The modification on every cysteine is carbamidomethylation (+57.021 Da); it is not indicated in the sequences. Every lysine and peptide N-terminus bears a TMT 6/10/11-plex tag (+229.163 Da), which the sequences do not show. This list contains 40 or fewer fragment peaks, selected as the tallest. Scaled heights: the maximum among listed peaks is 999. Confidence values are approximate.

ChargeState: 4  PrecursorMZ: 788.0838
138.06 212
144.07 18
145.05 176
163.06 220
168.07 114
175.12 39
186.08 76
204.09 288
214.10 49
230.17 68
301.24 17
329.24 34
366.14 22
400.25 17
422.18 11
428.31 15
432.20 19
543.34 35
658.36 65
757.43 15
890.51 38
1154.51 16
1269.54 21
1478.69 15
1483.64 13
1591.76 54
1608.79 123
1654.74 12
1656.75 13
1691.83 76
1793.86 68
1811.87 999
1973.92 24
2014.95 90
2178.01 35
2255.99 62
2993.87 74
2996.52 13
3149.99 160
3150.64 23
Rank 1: VVDDVSN[Glycan:HexNAc2Hex7]QTSCR (prob. 0.90)
Modified residues: an N-glycan of composition HexNAc2Hex7 on N7; Molecular formula: C119[13C]4H206N21[15N]O70S; Monoisotopic mass: 3148.3061 Da; Precursor error: -0.0 ppm; Order not fixed by the main ion series: S6-T9, S10-C11
Annotated peaks:
138.06 212 <ox HexNAc fragment>
144.07 18 <ox HexNAc fragment>
145.05 176 <?>
163.06 220 <?>
168.07 114 <ox HexNAc-2H2O>
175.12 39 <y1>
186.08 76 <ox HexNAc-H2O>
204.09 288 <ox HexNAc>
214.10 49 <?>
230.17 68 <whole tag>
301.24 17 <a1>
329.24 34 <b1>
366.14 22 <ox HexHexNAc>
400.25 17 <?>
422.18 11 <y3>
428.31 15 <b2>
432.20 19 <?>
543.34 35 <b3>
658.36 65 <b4>
757.43 15 <b5>
890.51 38 <?>
1154.51 16 <?>
1269.54 21 <?>
1478.69 15 <?>
1483.64 13 <?>
1591.76 54 <?>
1608.79 123 <Y0>
1654.74 12 <?>
1656.75 13 <?>
1691.83 76 <?>
1793.86 68 <?>
1811.87 999 <Y1>
1973.92 24 <?>
2014.95 90 <Y2>
2178.01 35 <?>
2255.99 62 <?>
2993.87 74 <?>
2996.52 13 <?>
3149.99 160 <?>
3150.64 23 <?>

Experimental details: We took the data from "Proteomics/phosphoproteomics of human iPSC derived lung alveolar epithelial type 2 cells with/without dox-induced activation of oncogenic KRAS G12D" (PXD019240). The specimen is from Homo sapiens. Sample conditions: strain: iPSC line with NKX2-1 GFP and SFTPC tdTomato reporters; material: iPSC-derived alveolar epithelial type 2 cells; genotype: doxycycline-inducible KRAS G12D in AAVS1; extract: whole proteome; tmt mix: doxycycline vs vehicle. Proteolytic enzyme: trypsin. Instrument = Q Exactive HF-X. Fragments with a clear isotope pattern were recalculated as singly charged ions.